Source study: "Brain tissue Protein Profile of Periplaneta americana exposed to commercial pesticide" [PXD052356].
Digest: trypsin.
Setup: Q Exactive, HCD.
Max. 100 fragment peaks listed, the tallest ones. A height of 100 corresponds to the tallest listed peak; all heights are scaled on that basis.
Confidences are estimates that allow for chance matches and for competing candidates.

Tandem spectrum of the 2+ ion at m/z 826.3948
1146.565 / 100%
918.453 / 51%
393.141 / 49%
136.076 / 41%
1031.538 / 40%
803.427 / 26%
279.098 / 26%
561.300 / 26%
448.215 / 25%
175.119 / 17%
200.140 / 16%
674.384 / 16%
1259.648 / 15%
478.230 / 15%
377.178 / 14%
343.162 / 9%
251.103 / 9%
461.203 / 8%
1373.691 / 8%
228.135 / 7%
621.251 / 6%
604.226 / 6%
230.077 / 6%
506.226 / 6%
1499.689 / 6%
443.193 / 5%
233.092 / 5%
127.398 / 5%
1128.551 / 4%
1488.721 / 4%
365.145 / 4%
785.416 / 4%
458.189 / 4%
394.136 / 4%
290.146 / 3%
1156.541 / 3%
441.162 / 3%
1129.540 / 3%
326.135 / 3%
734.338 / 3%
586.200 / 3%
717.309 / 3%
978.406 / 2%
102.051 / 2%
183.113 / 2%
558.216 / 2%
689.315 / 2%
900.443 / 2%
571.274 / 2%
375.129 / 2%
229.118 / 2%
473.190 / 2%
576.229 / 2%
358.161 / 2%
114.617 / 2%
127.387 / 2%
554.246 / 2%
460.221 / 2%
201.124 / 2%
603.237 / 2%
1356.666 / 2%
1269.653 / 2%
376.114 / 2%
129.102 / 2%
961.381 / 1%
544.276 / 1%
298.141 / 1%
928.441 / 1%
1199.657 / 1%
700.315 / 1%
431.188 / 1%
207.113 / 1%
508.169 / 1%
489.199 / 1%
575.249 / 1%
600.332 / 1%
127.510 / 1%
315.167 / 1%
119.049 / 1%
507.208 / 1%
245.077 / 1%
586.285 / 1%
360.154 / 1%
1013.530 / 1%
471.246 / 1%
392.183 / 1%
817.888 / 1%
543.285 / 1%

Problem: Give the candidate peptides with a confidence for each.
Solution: YDNIDLDEILASDR
Confidence in the match: 0.99

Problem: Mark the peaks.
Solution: imm. Y (136.076); y1 (175.119); NI-CO internal (200.140); ID-CO internal (201.124); NI internal (228.135); ID internal (229.118); DN internal (230.077); DE internal (245.077); a2 (251.103); b2 (279.098); y2 (290.146); DNI internal (343.162); LDE internal (358.161); y3-NH3 (360.154); a3 (365.145); b3-H2O (375.129); b3-NH3 (376.114); y3 (377.178); b3 (393.141); y4-NH3 (431.188); y4 (448.215); DNID internal (458.189); LDEI internal (471.246); DLDE internal (473.190); a4 (478.230); b4-NH3 (489.199); b4 (506.226); y5-H2O (543.285); y5-NH3 (544.276); y5 (561.300); b5-H2O (603.237); b5-NH3 (604.226); b5 (621.251); y6 (674.384); b6-NH3 (717.309); b6 (734.338); y7-H2O (785.416); y7 (803.427); p-NH3++ (817.888); y8-H2O (900.443); y8 (918.453); b8-NH3 (961.381); b8 (978.406); y9-H2O (1013.530); y9 (1031.538); y10-H2O (1128.551); y10-NH3 (1129.540); y10 (1146.565); y11 (1259.648); y12-NH3 (1356.666); y12 (1373.691); y13 (1488.721)

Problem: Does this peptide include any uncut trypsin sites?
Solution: Missed cleavages: none.

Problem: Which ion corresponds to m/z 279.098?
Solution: That peak, m/z 279.098, is b2: the first 2 residues (YD), charge 1+.

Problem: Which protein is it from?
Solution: p10 (O17447), residues 31 to 44.